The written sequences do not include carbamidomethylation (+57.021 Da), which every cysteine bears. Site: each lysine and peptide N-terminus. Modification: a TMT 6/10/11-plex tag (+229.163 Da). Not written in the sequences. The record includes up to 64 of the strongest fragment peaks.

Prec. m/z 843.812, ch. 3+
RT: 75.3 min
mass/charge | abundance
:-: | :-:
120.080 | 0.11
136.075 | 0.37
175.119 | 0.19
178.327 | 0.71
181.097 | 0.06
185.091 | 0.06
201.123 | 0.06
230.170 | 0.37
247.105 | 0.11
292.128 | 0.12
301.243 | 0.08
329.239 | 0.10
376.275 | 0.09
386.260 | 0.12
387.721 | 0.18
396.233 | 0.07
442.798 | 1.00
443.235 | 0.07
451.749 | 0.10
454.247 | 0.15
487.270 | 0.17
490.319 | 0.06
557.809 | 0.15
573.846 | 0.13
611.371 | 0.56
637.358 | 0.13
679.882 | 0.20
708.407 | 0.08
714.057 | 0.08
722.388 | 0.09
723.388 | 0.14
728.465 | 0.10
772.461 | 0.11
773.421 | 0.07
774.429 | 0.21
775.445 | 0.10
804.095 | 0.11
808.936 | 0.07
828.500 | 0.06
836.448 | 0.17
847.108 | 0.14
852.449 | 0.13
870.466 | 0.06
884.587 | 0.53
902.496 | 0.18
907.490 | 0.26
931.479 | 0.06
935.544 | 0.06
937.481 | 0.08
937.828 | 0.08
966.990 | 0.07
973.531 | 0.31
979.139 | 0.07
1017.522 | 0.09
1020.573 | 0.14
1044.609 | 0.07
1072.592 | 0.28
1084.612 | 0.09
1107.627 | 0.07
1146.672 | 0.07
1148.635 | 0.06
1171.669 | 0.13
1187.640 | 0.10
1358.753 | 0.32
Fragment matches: 175.119 y1; 884.587 y6; 442.798 y6^2; 1146.672 y8; 573.846 y8^2; 1358.753 y10; 679.882 y10^2; 329.239 b1; 386.260 b2; 611.371 b4; 774.429 b5; 902.496 b6; 973.531 b7; 1072.592 b8; 1171.669 b9; 301.243 a1; 1044.609 a8; 292.128 int(QY); 120.080 immonium F; 136.075 immonium Y; 230.170 cleaved tag
Top candidate: VGPQYQAVVPDFDPAKLAR
How sure: 99%
Chemical formula: C111[13C]8H187N27[15N]2O31
Calculated mass: 2528.4157 Da
Cleavages seen: 11 of 18
Protein: REST corepressor 1 (RCOR1, Q9UKL0)
Protein's organism: Homo sapiens
Residues the ladder does not order: P3-Q4, P10-D11, F12-D13, P14-A18

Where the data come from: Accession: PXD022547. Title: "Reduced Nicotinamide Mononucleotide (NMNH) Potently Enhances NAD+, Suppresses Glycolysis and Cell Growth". The sample was sourced from Homo sapiens. Recorded for this sample: material: cultured cells. The digest was prepared with trypsin. Fragmentation by HCD; spectra measured on Orbitrap Fusion Lumos.